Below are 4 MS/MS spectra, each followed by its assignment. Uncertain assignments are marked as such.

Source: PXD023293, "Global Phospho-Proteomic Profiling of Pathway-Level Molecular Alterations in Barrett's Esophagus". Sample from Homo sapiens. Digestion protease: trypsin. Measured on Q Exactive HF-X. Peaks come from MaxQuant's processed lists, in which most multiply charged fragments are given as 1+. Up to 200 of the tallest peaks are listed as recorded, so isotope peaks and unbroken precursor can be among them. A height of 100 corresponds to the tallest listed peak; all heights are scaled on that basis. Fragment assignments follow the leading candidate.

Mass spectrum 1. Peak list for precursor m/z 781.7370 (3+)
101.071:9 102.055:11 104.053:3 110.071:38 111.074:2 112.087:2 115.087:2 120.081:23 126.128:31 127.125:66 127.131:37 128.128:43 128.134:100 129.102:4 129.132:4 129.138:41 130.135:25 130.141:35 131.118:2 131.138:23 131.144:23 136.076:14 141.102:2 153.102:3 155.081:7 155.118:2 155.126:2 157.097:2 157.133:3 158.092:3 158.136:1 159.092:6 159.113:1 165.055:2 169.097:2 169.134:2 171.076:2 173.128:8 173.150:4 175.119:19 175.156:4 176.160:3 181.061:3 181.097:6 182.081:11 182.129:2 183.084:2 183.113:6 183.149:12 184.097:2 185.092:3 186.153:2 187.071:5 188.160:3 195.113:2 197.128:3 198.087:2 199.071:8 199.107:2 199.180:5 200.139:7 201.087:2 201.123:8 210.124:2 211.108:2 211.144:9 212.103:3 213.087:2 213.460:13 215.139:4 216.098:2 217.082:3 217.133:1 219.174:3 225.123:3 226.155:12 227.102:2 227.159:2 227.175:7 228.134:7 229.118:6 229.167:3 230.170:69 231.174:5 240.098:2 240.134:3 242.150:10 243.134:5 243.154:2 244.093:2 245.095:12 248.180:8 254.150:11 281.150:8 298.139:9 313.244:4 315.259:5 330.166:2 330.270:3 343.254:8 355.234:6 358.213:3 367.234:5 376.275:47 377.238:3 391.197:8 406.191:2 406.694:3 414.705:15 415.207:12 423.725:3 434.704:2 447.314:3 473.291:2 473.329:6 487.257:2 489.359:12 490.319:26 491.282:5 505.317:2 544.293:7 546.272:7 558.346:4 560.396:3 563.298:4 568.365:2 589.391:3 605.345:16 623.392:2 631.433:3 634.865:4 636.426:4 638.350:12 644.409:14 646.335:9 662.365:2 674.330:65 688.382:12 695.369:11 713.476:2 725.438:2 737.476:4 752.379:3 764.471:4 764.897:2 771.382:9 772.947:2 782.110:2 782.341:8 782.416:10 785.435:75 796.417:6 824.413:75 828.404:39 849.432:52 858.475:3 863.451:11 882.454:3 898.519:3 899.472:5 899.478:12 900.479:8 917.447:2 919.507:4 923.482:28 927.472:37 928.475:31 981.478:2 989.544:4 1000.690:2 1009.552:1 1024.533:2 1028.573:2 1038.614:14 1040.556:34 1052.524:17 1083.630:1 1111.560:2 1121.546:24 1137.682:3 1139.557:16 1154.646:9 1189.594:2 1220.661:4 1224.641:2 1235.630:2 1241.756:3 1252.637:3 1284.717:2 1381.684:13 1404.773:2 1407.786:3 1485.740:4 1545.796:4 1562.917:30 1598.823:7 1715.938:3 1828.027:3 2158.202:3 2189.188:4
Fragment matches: 102.055 (Imm-E); 104.053 (Imm-M); 120.081 (Imm-F); 126.128 (reporter ion); 127.125 (reporter ion); 127.131 (reporter ion); 128.128 (reporter ion); 128.134 (reporter ion); 129.132 (reporter ion); 129.138 (reporter ion); 130.135 (reporter ion); 130.141 (reporter ion); 131.138 (reporter ion); 131.144 (reporter ion); 230.170 (tag ion); 231.174 (tag ion iso1); 330.166 (internal ESI); 376.275 (y(1)); 377.238 (b(1)); 473.291 (y(2)-NH3); 490.319 (y(2)); 491.282 (b(3)); 605.345 (y(3)); 638.350 (b(4)); 688.382 (y(4)-CH4SO); 695.369 (b(5)); 752.379 (y(4)); 785.435 (y(5)-CH4SO); 796.417 (a(6)); 824.413 (b(6)); 849.432 (y(5)); 898.519 (y(6)-CH4SO); 923.482 (b(7)); 1024.533 (a(8)); 1052.524 (b(8)); 1111.560 (a(9)); 1121.546 (b(9)-H2O); 1139.557 (b(9)); 1224.641 (a(10)); 1252.637 (b(10)); 1381.684 (b(11))
Leading candidate: (+229.16)-FGGFGEVESIELPM(+15.99)DNK(+229.16) (90%); or (+229.16)-FGGFGEVESIELP(+15.99)MDNK(+229.16) (10%)
Same sequence; the site is what is uncertain.
Molecular formula: C99[13C]8H165N21[15N]2O33S
Matched intensity: 50%
Bond coverage: 15 of 16
Protein: Heterogeneous nuclear ribonucleoprotein D0 (HNRNPD, Q14103)
Neutral mass: 2342.189 Da

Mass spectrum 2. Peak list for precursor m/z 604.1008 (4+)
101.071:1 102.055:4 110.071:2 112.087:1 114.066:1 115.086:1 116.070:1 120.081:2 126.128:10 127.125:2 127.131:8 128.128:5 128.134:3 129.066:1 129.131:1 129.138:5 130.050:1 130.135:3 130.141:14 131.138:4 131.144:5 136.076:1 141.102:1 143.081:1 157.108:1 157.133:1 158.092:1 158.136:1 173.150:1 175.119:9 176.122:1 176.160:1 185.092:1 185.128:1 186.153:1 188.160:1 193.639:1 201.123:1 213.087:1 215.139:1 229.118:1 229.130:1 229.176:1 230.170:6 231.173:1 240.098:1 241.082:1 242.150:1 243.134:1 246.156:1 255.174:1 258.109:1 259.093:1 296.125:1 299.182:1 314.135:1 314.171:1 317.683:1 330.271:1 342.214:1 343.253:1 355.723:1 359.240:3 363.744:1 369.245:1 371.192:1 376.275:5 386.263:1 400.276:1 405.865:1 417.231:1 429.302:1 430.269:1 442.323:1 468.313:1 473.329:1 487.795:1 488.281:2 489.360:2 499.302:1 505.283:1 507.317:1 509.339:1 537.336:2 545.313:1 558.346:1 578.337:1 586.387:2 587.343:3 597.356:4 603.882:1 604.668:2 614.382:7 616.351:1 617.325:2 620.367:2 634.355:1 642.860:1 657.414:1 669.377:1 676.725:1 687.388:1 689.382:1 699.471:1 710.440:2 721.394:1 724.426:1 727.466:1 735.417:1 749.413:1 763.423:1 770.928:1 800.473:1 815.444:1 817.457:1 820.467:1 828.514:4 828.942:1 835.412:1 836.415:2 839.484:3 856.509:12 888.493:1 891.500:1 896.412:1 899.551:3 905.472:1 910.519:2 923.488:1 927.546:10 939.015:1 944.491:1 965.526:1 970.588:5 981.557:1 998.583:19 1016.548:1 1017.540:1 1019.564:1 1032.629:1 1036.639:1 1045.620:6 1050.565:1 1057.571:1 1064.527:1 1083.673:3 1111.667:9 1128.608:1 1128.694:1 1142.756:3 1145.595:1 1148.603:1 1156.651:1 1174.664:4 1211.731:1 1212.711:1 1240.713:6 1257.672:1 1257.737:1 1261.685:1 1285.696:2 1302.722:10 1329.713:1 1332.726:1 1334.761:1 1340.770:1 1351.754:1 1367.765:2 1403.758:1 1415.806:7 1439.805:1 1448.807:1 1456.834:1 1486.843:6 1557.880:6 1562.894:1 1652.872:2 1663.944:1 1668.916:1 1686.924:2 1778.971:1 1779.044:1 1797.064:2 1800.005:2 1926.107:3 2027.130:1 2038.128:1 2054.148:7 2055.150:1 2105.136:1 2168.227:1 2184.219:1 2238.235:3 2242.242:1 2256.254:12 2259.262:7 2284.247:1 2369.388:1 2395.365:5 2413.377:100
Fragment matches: 101.071 (Imm-Q); 102.055 (Imm-E); 112.087 (Imm-R-NH3); 115.086 (internal AA-CO); 126.128 (reporter ion); 127.125 (reporter ion); 127.131 (reporter ion); 128.128 (reporter ion); 128.134 (reporter ion); 129.131 (reporter ion); 129.138 (reporter ion); 130.135 (reporter ion); 130.141 (reporter ion); 131.138 (reporter ion); 131.144 (reporter ion); 143.081 (internal AA); 157.108 (y(1)-H2O); 157.133 (internal AL-CO); 158.092 (y(1)-NH3); 175.119 (y(1)); 176.122 (y(1) iso1); 185.128 (internal AL); 193.639 (b(1)^2); 201.123 (internal VE-CO); 215.139 (internal EL-CO); 229.118 (internal VE); 229.130 (y(2)-NH3); 230.170 (tag ion); 231.173 (tag ion iso1); 241.082 (internal EE-H2O); 242.150 (internal LQ); 243.134 (internal EL); 246.156 (y(2)); 258.109 (internal QQ(+0.98)); 259.093 (internal EE); 299.182 (b(3)-NH3^2); 314.171 (internal LEA); 342.214 (y(3)-NH3); 355.723 (b(4)-NH3^2); 359.240 (y(3)); 371.192 (internal LQQ(+0.98)); 429.302 (internal AK(+229.16)); 468.313 (b(2)-NH3); 487.795 (y(6)^2); 488.281 (y(4)); 558.346 (internal Q(+0.98)AK(+229.16)); 586.387 (a(3)); 597.356 (b(3)-NH3); 614.382 (b(3)); 616.351 (internal K(+229.16)EE); 617.325 (y(5)); 620.367 (b(9)^2); 642.860 (y(9)-H2O^2); 687.388 (internal Q(+0.98)AK(+229.16)E); 699.471 (a(4)); 710.440 (b(4)-NH3); 727.466 (b(4)); 735.417 (y(11)-NH3^2); 770.928 (y(12)-NH3^2); 828.514 (a(5)); 839.484 (b(5)-NH3); 856.509 (b(5)); 891.500 (y(14)-H2O^2); 899.551 (a(6)); 910.519 (b(6)-NH3); 927.546 (b(6)); 970.588 (a(7)); 981.557 (b(7)-NH3); 998.583 (b(7)); 1019.564 (b(14)-NH3^2); 1045.620 (y(7)); 1083.673 (a(8)); 1111.667 (b(8)); 1156.651 (y(8)-H2O); 1174.664 (y(8)); 1285.696 (y(9)-NH3); 1302.722 (y(9)); 1351.754 (b(10)-NH3); 1415.806 (y(10)); 1439.805 (b(11)); 1486.843 (y(11)); 1557.880 (y(12)); 1668.916 (y(13)-H2O); 1686.924 (y(13)); 1779.044 (b(12)-H2O); 1797.064 (b(12)); 1800.005 (y(14)); 1926.107 (b(13)); 2038.128 (b(14)-NH3); 2168.227 (b(15)); 2413.377 (p)
Leading candidate: (+229.16)-RVELEAALQQ(+0.98)AK(+229.16)EELAR (75%); or (+229.16)-RVELEAALQ(+0.98)QAK(+229.16)EELAR (25%)
Same sequence; the site is what is uncertain.
Protein: Keratin, type II cytoskeletal 4 (KRT4, P19013)
Neutral mass: 2412.374 Da

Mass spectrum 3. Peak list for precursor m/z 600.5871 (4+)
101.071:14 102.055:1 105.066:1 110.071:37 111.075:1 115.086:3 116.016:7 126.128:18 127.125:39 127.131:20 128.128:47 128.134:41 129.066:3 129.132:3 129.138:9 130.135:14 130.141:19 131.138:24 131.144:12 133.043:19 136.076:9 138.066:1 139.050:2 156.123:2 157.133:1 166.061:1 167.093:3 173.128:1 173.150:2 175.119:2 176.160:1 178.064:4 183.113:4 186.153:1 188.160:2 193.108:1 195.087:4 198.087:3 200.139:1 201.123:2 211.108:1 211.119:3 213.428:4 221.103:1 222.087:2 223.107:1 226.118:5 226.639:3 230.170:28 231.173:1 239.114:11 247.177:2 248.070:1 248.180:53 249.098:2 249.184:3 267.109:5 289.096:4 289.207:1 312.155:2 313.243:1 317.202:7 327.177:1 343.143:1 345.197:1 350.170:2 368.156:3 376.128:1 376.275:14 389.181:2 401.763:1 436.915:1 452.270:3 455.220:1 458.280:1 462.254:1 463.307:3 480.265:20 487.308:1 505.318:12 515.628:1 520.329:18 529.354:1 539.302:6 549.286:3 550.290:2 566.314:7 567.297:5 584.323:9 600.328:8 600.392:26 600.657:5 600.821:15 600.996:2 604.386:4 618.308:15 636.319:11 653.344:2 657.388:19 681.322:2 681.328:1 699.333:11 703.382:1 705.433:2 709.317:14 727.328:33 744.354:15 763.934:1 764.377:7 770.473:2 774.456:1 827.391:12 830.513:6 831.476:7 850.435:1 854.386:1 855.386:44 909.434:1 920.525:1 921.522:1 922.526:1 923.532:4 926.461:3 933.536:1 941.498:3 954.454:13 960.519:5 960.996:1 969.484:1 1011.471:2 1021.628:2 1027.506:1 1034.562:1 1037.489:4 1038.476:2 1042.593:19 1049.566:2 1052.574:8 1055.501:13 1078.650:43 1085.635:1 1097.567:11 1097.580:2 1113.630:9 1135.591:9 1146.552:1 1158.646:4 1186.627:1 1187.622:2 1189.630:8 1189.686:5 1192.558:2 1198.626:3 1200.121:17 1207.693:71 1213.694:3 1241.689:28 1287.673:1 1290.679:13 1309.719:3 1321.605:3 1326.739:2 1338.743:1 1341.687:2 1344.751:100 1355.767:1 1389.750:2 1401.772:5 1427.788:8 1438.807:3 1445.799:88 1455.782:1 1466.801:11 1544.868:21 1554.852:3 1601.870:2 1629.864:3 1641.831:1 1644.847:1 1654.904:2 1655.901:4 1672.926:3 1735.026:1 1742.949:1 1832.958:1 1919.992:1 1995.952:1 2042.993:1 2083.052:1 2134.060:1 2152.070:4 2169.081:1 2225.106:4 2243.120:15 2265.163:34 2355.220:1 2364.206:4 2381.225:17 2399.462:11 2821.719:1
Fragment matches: 101.071 (Imm-Q); 110.071 (Imm-H); 111.075 (Imm-H iso1); 126.128 (reporter ion); 127.125 (reporter ion); 127.131 (reporter ion); 128.128 (reporter ion); 128.134 (reporter ion); 129.132 (reporter ion); 129.138 (reporter ion); 130.135 (reporter ion); 130.141 (reporter ion); 131.138 (reporter ion); 131.144 (reporter ion); 136.076 (Imm-Y); 230.170 (tag ion); 231.173 (tag ion iso1); 317.202 (a(1)); 345.197 (b(1)); 376.275 (y(1)); 463.307 (y(2)); 520.329 (y(3)); 657.388 (y(4)); 770.473 (y(5)); 830.513 (b(3)); 933.536 (y(6)); 1042.593 (b(5)); 1085.635 (a(6)); 1113.630 (b(6)); 1158.646 (y(8)); 1213.694 (a(7)); 1241.689 (b(7)); 1338.743 (b(8)); 1438.807 (a(9)); 1466.801 (b(9)); 1601.870 (a(10)); 1629.864 (b(10)); 1742.949 (b(11)); 1919.992 (b(13)-NH3)
Leading candidate: (+229.16)-DK(+229.16)QPN(+0.98)AQPQYLHGSK(+229.16) (95%)
Molecular formula: C98[13C]12H174N25[15N]3O31
Matched intensity: 31%
Bond coverage: 12 of 14
Protein: Cytoplasmic FMR1-interacting protein 1 (CYFIP1, Q7L576)
Neutral mass: 2398.319 Da

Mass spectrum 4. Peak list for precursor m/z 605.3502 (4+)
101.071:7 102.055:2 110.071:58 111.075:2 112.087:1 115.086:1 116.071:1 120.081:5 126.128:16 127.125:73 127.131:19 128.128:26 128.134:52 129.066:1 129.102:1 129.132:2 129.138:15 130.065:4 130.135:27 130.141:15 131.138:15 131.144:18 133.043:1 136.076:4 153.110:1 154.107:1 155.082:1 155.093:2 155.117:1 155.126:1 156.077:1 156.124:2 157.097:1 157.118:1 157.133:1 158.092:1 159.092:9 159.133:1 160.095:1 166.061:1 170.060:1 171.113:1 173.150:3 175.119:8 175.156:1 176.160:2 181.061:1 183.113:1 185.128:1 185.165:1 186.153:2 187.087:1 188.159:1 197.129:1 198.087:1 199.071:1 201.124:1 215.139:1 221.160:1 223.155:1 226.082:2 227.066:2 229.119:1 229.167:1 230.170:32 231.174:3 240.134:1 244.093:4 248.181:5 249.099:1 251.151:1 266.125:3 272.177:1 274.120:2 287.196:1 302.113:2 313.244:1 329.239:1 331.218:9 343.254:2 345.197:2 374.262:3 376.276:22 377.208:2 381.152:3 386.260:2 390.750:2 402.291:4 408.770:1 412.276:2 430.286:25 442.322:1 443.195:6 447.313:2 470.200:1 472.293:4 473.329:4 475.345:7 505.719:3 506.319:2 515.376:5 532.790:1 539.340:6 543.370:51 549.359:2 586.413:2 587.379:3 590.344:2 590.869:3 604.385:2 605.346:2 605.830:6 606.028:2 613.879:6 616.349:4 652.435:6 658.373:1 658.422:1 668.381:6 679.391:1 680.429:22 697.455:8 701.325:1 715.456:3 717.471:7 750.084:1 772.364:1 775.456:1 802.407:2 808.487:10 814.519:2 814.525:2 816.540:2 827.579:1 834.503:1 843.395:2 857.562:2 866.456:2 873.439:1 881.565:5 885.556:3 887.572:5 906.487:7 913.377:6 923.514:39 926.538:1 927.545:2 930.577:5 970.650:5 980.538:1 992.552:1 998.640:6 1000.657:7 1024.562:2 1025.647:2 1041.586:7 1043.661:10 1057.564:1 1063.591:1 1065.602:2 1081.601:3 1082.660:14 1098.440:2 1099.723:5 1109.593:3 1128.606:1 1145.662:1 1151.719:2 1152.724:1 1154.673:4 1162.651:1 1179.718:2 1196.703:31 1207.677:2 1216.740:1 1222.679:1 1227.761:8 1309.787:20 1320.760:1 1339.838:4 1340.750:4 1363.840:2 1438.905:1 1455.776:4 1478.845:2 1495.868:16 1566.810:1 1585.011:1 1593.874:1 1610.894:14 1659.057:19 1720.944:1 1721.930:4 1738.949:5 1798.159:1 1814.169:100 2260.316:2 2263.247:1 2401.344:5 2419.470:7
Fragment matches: 101.071 (Imm-Q); 102.055 (Imm-E); 110.071 (Imm-H); 111.075 (Imm-H iso1); 126.128 (reporter ion); 127.125 (reporter ion); 127.131 (reporter ion); 128.128 (reporter ion); 128.134 (reporter ion); 129.132 (reporter ion); 129.138 (reporter ion); 130.135 (reporter ion); 130.141 (reporter ion); 131.138 (reporter ion); 131.144 (reporter ion); 136.076 (Imm-Y); 159.092 (Imm-W); 160.095 (Imm-W iso1); 223.155 (internal LH-CO); 230.170 (tag ion); 231.174 (tag ion iso1); 244.093 (internal QD); 251.151 (internal LH); 266.125 (internal HQ); 274.120 (internal DW-CO); 302.113 (internal DW); 331.218 (b(1)); 376.276 (y(1)); 381.152 (internal HQD); 402.291 (a(2)); 412.276 (b(2)-H2O); 430.286 (b(2)); 515.376 (a(3)); 539.340 (y(2)); 543.370 (b(3)); 590.344 (y(6)-NH3^2); 605.346 (p^4); 652.435 (a(4)); 658.373 (internal NGK(+229.16)E); 668.381 (y(3)); 680.429 (b(4)); 808.487 (b(5)); 906.487 (b(6)-NH3); 923.514 (b(6)); 1025.647 (y(4)); 1081.601 (a(7)); 1082.660 (y(5)); 1109.593 (b(7)); 1196.703 (y(6)); 1222.679 (b(8)); 1309.787 (y(7)); 1478.845 (y(8)-NH3); 1495.868 (y(8)); 1593.874 (y(9)-NH3); 1610.894 (y(9)); 1720.944 (y(10)-H2O); 1721.930 (y(10)-NH3); 1738.949 (y(10))
Leading candidate: (+229.16)-TVLHQDWLNGK(+229.16)EYK(+229.16) (99%)
Molecular formula: C103[13C]12H179N24[15N]3O29
Matched intensity: 63%
Bond coverage: 13 of 13
Neutral mass: 2417.372 Da